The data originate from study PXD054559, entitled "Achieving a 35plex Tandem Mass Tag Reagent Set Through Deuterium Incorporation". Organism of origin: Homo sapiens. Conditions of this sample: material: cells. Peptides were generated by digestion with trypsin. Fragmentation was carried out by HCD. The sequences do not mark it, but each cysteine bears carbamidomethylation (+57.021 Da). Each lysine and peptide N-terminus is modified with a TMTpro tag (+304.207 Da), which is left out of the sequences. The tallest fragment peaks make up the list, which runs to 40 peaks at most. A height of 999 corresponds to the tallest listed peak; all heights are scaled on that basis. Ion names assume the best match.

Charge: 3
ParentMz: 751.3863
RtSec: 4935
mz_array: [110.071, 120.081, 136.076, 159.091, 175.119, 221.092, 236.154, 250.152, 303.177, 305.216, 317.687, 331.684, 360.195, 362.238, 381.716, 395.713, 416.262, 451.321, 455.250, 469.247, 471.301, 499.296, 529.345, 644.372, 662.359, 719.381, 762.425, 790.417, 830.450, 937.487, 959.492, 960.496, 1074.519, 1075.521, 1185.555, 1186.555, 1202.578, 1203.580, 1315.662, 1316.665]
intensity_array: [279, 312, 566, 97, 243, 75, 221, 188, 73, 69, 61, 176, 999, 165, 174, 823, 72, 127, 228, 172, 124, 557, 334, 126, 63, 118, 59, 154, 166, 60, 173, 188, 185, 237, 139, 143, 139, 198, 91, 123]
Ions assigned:
360.20 → b4^2
395.71 → b5^2
136.08 → immonium Y
499.30 → b2
529.35 → y4
120.08 → immonium F
110.07 → immonium H
175.12 → y1
1075.52 → y8 isotope
1203.58 → y9 isotope
960.50 → y7 isotope
250.15 → b2^2
1074.52 → y8
331.68 → b3^2
959.49 → y7
469.25 → b6^2
830.45 → y6
362.24 → b1
790.42 → b5
1186.56 → y9-NH3 isotope
1185.56 → y9-NH3
1202.58 → y9
644.37 → y5
471.30 → a2
1316.67 → y10 isotope
719.38 → b4
159.09 → immonium W
1315.66 → y10
221.09 → YG internal
303.18 → y2
416.26 → y3
305.22 → whole tag
662.36 → b3
937.49 → b6
762.43 → a5
Peptide: GHYGAFLQDEWDLLQR
Conf.: secure, 99%
PTMs: only the fixed ones; Formula: C97[13C]7H151N25[15N]2O29; Monoisotopic mass: 2251.1347 Da; Precursor error: +1.1 ppm; Bonds covered: 15 of 15; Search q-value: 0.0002; Organism: Homo sapiens; Neutral mass: 2251.137 Da; Order not shown by the fragments: none